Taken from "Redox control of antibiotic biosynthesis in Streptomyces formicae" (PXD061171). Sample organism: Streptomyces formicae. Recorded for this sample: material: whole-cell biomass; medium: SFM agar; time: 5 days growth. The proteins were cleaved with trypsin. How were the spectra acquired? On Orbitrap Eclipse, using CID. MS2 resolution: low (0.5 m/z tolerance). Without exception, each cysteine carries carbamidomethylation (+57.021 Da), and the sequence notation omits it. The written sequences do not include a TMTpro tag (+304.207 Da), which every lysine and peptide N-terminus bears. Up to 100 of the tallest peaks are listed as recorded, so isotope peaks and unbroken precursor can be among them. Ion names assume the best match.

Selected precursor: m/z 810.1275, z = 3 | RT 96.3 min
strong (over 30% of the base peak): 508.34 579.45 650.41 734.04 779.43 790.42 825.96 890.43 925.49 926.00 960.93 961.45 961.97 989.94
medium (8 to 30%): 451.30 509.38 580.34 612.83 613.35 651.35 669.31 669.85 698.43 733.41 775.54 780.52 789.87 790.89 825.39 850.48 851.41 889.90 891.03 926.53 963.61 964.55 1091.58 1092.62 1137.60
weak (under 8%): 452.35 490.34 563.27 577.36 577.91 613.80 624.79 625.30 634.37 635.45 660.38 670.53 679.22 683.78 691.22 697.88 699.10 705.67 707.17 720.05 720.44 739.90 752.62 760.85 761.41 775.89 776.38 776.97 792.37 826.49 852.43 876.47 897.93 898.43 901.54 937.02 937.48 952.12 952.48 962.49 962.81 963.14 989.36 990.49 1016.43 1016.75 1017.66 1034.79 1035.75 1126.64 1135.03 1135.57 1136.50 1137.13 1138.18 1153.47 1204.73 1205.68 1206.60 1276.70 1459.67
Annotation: 451.30 y1, 452.35 y1 13C, 490.34 y2-H2O, 508.34 y2, 509.38 y2 13C, 579.45 y3, 580.34 y3 13C, 612.83 b9++, 634.37 b3, 635.45 b3 13C, 650.41 y4, 651.35 y4 13C, 669.85 b10++, 733.41 b12++, 761.41 y5-H2O, 779.43 y5, 780.52 y5 13C, 790.42 b13++, 825.39 b14++, 850.48 y6, 851.41 y6 13C, 890.43 b15++, 901.54 b6, 926.00 b16++, 961.45 b17++, 963.61 y7, 989.94 b18++, 1091.58 y9, 1135.57 b8-H2O, 1204.73 y10
Possible identities:
* TVEGPLDHALGALAEAAGK, 99%
Calculated mass: 2427.3619 Da | Precursor error: -0.5 ppm | Matched intensity: 54% | Bond coverage: 11 of 18 | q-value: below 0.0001 | Source protein: HTH domain of SpoOJ/ParA/ParB/repB family protein (KY5_1692, A0A291Q4K7) | Organism: Streptomyces formicae | Residues whose order the peaks leave open: T1-E3, G4-L6, D7-A9, G11-A12